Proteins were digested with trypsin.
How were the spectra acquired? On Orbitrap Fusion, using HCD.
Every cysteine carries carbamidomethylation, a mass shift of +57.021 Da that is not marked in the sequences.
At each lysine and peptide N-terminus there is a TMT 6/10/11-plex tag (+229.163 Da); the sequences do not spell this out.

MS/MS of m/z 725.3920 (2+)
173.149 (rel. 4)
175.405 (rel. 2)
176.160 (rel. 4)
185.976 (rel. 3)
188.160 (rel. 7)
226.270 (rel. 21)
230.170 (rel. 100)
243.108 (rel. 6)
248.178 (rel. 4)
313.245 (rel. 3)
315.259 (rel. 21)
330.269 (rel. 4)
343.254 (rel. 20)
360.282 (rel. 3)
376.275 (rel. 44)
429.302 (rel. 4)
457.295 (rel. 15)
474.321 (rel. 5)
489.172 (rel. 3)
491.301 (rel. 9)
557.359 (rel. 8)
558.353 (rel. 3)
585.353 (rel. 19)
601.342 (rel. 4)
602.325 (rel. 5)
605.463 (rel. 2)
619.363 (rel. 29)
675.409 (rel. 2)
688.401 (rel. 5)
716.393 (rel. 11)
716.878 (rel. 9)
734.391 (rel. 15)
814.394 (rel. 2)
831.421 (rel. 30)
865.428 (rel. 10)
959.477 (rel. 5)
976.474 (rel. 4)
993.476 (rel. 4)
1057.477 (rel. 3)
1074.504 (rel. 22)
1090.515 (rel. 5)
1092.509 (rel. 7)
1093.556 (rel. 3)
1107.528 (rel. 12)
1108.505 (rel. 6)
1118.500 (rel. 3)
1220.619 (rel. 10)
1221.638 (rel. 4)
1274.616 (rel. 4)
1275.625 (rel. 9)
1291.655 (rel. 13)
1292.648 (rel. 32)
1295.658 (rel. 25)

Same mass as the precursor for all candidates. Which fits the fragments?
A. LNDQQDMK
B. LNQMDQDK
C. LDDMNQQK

Option B, LNQMDQDK.

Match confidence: 0.99
Matched peaks: [(230.170, "whole tag"), (243.108, "internal NQ"), (315.259, "a1"), (343.254, "b1"), (376.275, "y1"), (429.302, "a2"), (457.295, "b2"), (489.172, "internal NQMD"), (491.301, "y2"), (557.359, "a3"), (585.353, "b3"), (619.363, "y3"), (688.401, "a4"), (716.393, "b4"), (716.878, "prec-NH3(2+)"), (734.391, "y4"), (814.394, "b5-NH3"), (831.421, "b5"), (865.428, "y5"), (959.477, "b6"), (993.476, "y6"), (1057.477, "b7-NH3"), (1074.504, "b7"), (1107.528, "y7")]